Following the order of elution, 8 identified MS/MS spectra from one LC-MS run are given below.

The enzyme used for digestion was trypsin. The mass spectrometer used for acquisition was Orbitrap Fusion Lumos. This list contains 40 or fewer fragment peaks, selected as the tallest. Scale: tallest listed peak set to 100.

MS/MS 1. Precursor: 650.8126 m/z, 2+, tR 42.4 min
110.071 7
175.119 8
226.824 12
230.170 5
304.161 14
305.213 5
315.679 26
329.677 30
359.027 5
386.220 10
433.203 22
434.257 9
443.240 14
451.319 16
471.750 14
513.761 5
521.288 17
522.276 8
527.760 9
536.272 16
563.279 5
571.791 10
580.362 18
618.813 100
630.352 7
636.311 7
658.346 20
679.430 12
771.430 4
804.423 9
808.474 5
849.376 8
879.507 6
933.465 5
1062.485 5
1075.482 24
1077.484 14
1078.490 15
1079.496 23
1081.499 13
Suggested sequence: [TMTpro]-M[Oxidation]GIMDEER (probable)
Interpreted peaks: y_1 175.119 | y_2 304.161 | y_3 433.203 | y_7 849.376 | b_5-64 804.423 | b_6-64 933.465 | p-64(2+) 618.813 | intact tag 305.213
Likely interfering peptide: [TMTpro]-ESHLNGEAEVEK[TMTpro] (3+, m/z 650.68): y_1 451.319 | b_2 521.288 | y_2 580.362 | b_3 658.346 | y_3 679.430 | b_4 771.430 | y_4 808.474 | y_5 879.507

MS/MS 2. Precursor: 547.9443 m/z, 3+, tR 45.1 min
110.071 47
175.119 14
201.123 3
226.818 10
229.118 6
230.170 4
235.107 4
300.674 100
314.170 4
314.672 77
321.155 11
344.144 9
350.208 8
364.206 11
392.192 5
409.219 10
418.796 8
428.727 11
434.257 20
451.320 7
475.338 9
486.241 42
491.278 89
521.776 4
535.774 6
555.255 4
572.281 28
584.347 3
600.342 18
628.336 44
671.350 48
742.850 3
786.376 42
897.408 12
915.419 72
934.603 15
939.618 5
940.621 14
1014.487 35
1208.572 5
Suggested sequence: [TMTpro]-EGHVEDVYAYR (secure)
Interpreted peaks: y_1 175.119 | y_3 409.219 | y_4 572.281 | y_5 671.350 | y_6 786.376 | y_7 915.419 | y_8 1014.487 | y_10 1208.572 | b_1 434.257 | b_2 491.278 | b_3 628.336 | b_3(2+) 314.672 | b_4(2+) 364.206 | b_5(2+) 428.727 | b_6(2+) 486.241 | b_7(2+) 535.774 | y_2-17 321.155 | y_3-17 392.192 | y_4-17 555.255 | y_7-18 897.408 | a_3 600.342 | internal VE-28 201.123 | internal VE 229.118 | internal YA 235.107 | internal VED 344.144 | immonium H 110.071

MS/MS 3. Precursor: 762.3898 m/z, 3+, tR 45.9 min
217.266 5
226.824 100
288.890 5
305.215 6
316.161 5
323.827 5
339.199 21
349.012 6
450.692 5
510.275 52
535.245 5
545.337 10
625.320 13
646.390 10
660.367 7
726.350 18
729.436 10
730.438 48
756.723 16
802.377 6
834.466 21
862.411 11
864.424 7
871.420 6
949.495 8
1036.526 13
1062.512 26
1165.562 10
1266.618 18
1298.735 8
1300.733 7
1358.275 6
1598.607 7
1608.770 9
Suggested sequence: [TMTpro]-RTDLNDTESDSTTLVASR (secure)
Interpreted peaks: y_5 545.337 | y_6 646.390 | y_8 834.466 | y_9 949.495 | y_10 1036.526 | y_11 1165.562 | y_12 1266.618 | y_15 1608.770 | b_3(2+) 339.199 | b_6(2+) 510.275 | b_8(2+) 625.320 | b_10(2+) 726.350 | y_3-17 316.161 | b_3-17 660.367 | intact tag 305.215

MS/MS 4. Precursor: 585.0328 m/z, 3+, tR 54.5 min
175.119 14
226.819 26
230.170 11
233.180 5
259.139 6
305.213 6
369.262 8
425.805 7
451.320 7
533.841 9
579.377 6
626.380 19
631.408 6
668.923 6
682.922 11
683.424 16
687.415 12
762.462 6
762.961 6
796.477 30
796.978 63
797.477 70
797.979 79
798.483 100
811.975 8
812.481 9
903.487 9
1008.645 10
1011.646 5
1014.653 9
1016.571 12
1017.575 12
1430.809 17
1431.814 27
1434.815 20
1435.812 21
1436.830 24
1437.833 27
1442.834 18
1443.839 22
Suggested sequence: [TMTpro]-K[TMTpro]LSEQGLITR (probable)
Interpreted peaks: y_1 175.119 | y_6 687.415 | y_8 903.487 | y_9 1016.571 | b_1(2+) 369.262 | b_2(2+) 425.805 | b_4(2+) 533.841 | b_6(2+) 626.380 | b_7(2+) 682.922 | y_2-17 259.139 | intact tag 305.213 | b_7(2+) M+1 683.424 | y_9 M+1 1017.575

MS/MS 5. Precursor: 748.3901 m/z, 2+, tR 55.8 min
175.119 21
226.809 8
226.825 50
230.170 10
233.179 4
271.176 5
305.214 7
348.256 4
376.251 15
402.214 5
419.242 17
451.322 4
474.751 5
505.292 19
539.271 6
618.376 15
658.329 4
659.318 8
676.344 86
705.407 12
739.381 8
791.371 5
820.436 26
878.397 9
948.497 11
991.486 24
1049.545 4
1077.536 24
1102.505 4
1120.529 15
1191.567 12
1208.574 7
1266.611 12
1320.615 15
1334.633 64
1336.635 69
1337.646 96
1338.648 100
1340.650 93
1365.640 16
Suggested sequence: [TMTpro]-AELSDQEMLR (secure)
Interpreted peaks: y_1 175.119 | y_3 419.242 | y_5 676.344 | y_6 791.371 | y_7 878.397 | y_8 991.486 | y_9 1120.529 | b_1 376.251 | b_2 505.292 | b_3 618.376 | b_4 705.407 | b_5 820.436 | b_6 948.497 | b_7 1077.536 | b_8 1208.574 | y_2-17 271.176 | y_3-17 402.214 | y_5-18 658.329 | y_5-17 659.318 | a_1 348.256 | a_7 1049.545 | p-18(2+) 739.381 | intact tag 305.214

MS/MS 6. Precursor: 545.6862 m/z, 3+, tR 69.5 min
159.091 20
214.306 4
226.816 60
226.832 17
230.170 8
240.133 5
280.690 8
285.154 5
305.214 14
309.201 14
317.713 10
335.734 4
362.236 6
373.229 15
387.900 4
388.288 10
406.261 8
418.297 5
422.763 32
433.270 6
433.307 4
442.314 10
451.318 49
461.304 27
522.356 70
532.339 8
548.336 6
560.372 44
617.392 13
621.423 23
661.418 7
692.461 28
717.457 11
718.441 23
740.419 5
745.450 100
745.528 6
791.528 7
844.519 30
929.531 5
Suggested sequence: [TMTpro]-GVVGQVVAVAK[TMTpro] (secure)
Interpreted peaks: y_1 451.318 | y_2 522.356 | y_3 621.423 | y_4 692.461 | y_5 791.528 | b_1 362.236 | b_2 461.304 | b_3 560.372 | b_4 617.392 | b_5 745.450 | b_6 844.519 | a_2 433.307 | a_5 717.457 | internal VGQ 285.154 | intact tag 305.214

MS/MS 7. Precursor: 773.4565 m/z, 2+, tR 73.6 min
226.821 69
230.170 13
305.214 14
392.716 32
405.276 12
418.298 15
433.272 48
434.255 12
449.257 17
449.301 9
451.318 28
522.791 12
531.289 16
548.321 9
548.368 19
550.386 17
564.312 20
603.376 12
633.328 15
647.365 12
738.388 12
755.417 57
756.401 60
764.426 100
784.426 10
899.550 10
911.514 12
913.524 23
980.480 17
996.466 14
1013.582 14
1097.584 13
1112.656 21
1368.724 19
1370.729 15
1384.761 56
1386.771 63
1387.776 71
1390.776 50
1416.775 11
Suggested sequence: [TMTpro]-EVNHLFTIIR (probable)
Interpreted peaks: y_7 899.550 | y_8 1013.582 | y_9 1112.656 | b_1 434.255 | b_3 647.365 | b_4 784.426 | b_5(2+) 449.257 | b_6(2+) 522.791 | y_9-17(2+) 548.321 | b_7-18(2+) 564.312 | intact tag 305.214

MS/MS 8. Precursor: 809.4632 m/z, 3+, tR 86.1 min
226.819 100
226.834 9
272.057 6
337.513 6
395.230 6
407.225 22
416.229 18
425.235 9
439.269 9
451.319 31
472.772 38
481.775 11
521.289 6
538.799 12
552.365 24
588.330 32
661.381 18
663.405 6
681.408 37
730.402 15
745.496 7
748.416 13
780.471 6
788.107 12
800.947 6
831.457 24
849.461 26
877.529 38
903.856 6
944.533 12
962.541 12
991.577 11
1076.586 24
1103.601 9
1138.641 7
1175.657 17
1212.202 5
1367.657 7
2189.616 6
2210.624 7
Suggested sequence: [TMTpro]-GVAESTINVIFNPVETK[TMTpro] (secure)
Interpreted peaks: y_1 451.319 | y_2 552.365 | y_3 681.408 | y_4 780.471 | y_5 877.529 | y_5(2+) 439.269 | y_6 991.577 | y_7 1138.641 | b_4 661.381 | b_5 748.416 | b_6 849.461 | b_7 962.541 | b_8 1076.586 | b_9 1175.657 | b_5-18 730.402 | b_6-18 831.457 | b_7-18 944.533